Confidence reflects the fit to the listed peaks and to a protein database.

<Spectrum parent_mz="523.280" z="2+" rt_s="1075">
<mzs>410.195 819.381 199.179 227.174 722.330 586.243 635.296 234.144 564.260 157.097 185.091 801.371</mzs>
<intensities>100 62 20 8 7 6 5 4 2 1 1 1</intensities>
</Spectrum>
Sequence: LIPSASAGDSK (80%) / LIPSTGAGDSK (20%)
Measured neutral mass: 1044.545 Da
Explained peaks (best match):
PS-CO internal 157.097
PS internal 185.091
a2 199.179
b2 227.174
y2 234.144
y9++ 410.195
y6 564.260
y7 635.296
y8 722.330
y9-H2O 801.371
y9 819.381

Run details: The biological material was derived from Actinidia chinensis. Recorded for this sample: material: extracellular vesicles from pollen; treatment: germinated pollen; medium: germination medium (10% sucrose, boric acid, calcium nitrate). Digestion enzyme: trypsin. The peptides were measured on TripleTOF 6600.